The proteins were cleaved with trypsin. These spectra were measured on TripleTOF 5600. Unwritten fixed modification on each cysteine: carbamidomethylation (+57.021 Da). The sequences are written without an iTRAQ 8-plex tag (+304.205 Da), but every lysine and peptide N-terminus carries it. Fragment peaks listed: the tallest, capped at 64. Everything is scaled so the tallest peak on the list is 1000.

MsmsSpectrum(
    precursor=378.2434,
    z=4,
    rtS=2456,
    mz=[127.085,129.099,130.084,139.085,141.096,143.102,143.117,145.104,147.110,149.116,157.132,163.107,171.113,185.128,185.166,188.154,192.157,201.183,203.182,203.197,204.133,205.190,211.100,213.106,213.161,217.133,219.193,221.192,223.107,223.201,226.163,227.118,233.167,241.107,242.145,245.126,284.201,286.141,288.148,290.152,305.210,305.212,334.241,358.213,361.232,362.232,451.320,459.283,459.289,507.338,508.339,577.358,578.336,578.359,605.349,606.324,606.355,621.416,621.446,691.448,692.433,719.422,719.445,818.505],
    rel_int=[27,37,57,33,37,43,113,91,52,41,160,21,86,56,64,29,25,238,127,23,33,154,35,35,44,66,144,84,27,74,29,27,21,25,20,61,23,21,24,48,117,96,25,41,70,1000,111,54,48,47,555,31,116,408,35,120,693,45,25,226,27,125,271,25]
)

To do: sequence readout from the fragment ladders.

Converting the precursor at m/z 378.2434 (4+) to neutral mass gives 1508.944 Da.

y fragments, read from the C-terminus, starting with one water and one proton (19.018):
y1 451.320: +432.302 = K(+304.21)
y2 508.339: +57.019 = G
y3 621.416: +113.077 = L/I
Intact peptide (MH+) less the final y ion: 888.54 = an unassigned stretch

The b ladder begins at 1.007 (a proton) and is read from the N-terminus:
b1 362.232: +361.225 = G with the terminal +304.21
b2 459.289: +97.057 = P
b3 606.355: +147.066 = F
b4 719.445: +113.090 = L/I
b5 818.505: +99.060 = V

The complement of y 621.416 lies 71.04 from b 818.505: A

Matched peptide: GPFLVALGK. Calculated mass: 1508.954 Da. The masses do not tell L from I, so that choice is not read from the ladders.

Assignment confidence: confident, 99%
Annotation:
* 143.117 = int(VA-CO)
* 157.132 = int(AL-CO)
* 171.113 = int(VA)
* 185.128 = int(AL)
* 185.166 = int(LV-CO)
* 213.161 = int(LV)
* 217.133 = int(PF-CO)
* 226.163 = y1^2
* 245.126 = int(PF)
* 305.212 = intact tag
* 334.241 = a1
* 358.213 = int(PFL)
* 362.232 = b1
* 451.320 = y1
* 459.289 = b2
* 508.339 = y2
* 578.359 = a3
* 606.355 = b3
* 621.416 = y3
* 691.448 = a4
* 719.445 = b4
* 818.505 = b5